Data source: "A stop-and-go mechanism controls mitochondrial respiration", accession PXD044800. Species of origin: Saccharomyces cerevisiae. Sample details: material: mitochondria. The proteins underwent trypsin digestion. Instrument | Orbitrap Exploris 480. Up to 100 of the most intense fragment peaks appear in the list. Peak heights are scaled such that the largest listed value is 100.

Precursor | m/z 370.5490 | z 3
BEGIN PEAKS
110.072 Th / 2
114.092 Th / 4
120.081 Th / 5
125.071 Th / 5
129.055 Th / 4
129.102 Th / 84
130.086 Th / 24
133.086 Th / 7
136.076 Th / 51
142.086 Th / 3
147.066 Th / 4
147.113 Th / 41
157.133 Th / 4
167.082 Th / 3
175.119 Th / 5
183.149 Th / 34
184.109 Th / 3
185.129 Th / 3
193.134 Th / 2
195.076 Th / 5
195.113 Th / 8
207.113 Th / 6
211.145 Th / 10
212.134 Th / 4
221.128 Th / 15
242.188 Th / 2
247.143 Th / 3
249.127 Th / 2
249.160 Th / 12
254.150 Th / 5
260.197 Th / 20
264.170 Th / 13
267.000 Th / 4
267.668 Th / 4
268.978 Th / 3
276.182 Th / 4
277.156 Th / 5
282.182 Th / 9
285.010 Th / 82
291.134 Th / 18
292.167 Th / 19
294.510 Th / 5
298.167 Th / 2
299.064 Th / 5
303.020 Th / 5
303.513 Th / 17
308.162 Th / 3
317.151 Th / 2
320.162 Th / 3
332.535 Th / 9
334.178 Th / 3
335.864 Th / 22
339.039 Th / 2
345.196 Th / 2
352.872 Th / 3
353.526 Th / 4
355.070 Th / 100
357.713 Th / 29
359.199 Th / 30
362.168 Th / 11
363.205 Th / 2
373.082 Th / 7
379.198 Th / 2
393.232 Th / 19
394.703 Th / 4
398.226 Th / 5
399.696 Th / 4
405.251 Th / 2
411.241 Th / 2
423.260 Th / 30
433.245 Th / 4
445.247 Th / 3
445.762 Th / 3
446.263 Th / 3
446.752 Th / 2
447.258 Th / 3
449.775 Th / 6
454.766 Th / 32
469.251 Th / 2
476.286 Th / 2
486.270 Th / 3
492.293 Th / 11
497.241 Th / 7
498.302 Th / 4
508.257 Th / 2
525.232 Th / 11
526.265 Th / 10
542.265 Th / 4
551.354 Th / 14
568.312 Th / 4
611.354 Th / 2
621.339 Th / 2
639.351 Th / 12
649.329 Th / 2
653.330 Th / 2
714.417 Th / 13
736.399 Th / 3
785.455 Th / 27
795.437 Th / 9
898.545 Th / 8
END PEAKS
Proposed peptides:
- NPIAYKYIK	99%
Modified residues: none
Cleavages seen: 8 of 8
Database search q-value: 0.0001
Taxon: Saccharomyces cerevisiae
Measured neutral mass: 1108.625 Da
Marked peaks:
129.102	y1-H2O
130.086	y1-NH3
136.076	Y immonium
147.113	y1
184.109	a2
195.076	b2-NH3
212.134	y3^2
242.188	y2-H2O
260.197	y2
267.668	y4-NH3^2
276.182	y4^2
282.182	internal-PIA
308.162	b3-NH3
332.535	y8^3
357.713	y5^2
363.205	internal-AYK
379.198	b4-NH3
393.232	y6^2
405.251	y3-H2O
423.260	y3
445.247	internal-PIAY
449.775	y7^2
476.286	internal-IAYK
498.302	y8^2
526.265	internal-AYKY
542.265	b5-NH3
551.354	y4
568.312	internal-YKYI
714.417	y5
736.399	internal-PIAYKY
785.455	y6
898.545	y7